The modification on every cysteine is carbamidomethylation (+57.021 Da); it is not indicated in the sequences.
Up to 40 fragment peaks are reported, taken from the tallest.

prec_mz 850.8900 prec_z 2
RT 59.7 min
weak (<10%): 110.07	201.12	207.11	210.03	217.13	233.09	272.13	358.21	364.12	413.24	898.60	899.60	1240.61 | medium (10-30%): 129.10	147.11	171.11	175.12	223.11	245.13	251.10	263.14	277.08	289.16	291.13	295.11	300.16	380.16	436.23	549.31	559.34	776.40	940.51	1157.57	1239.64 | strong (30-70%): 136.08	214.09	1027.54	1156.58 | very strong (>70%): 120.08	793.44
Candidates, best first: {"YSFM(ox)ESFPFLFNR": "very strong, 99%"}
Modifications: oxidation on M4; Chemical formula: C82H109N17O21S; Share of listed intensity explained: 70%; Cleavages seen: 9 of 12; Taxon: Homo sapiens; Precursor neutral mass: 1699.765 Da
Identified fragments: Imm-F at 120.08, Imm-Y at 136.08, y1 at 175.12, internal FP-CO at 217.13, a2 at 223.11, b2-H2O at 233.09, internal FP at 245.13, b2 at 251.10, y2-NH3 at 272.13, internal M(ox)E at 277.08, y2 at 289.16, internal FM(ox) at 295.11, internal PFL at 358.21, b3-H2O at 380.16, y3 at 436.23, y4 at 549.31, y6-NH3 at 776.40, y6 at 793.44, y7 at 940.51, y8 at 1027.54, y9 at 1156.58

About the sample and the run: Species sampled: Homo sapiens. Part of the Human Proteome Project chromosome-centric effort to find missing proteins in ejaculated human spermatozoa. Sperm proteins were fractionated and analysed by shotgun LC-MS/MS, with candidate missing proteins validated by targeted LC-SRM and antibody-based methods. Sample conditions: material: ejaculated spermatozoa. Protein digestion was performed with trypsin. MS2 fragmentation method: HCD.